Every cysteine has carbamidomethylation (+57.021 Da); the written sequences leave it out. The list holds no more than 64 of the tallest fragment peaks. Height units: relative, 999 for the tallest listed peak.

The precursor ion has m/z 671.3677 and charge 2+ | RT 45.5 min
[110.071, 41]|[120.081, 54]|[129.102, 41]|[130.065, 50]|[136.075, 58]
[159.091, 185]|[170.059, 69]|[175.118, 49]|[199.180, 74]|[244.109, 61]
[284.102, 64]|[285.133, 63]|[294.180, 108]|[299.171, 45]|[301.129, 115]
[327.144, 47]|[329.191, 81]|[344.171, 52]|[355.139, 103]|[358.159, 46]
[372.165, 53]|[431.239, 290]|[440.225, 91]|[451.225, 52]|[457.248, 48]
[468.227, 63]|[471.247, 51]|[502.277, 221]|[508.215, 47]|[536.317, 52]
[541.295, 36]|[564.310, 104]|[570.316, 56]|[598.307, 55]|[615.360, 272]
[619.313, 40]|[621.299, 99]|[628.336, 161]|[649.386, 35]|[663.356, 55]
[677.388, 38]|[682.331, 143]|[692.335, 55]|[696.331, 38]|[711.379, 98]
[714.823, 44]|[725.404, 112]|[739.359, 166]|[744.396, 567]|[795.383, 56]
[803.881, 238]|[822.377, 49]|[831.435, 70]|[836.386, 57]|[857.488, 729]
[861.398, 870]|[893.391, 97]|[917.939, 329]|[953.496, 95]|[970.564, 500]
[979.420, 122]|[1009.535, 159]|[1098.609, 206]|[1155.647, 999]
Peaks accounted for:
mz,ion
294.180,y2 +FK
431.239,y3 +H
502.277,y4 +A
615.360,y5 +L
744.396,y6 +E
857.488,y7 +L
970.564,y8 +L
1098.609,y10 +GA
1155.647,y11 +G
244.109,b2 +WG
301.129,b3 +G
372.165,b4 +A
598.307,b11²⁺
129.102,y1-H2O
541.295,y10-NH3²⁺
344.171,a4
285.133,int(HF)
299.171,int(GGAL)
451.225,int(ELAH)
110.071,Imm-H
120.081,Imm-F
159.091,Imm-W
Putative peptide: WGGALLELAHFK, 99%
PTMs: none
Formula: C65H96N16O15
Calculated monoisotopic mass: 1340.7241 Da
Bonds covered: 11 of 11
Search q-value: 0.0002
Source protein: Mitochondrial import receptor subunit TOM20 (PPAR00522_LOCUS22464, A0A7S0VMK6)
Order taken from the database: none

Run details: The biological source of the sample is Polytomella sp. SAG 198.80. Sample details: strain: SAG 198.80; material: cells; medium: HBP medium with butyrate (1 gC/L); time: exponential growth phase. enzyme=trypsin. These spectra were measured on Q Exactive HF.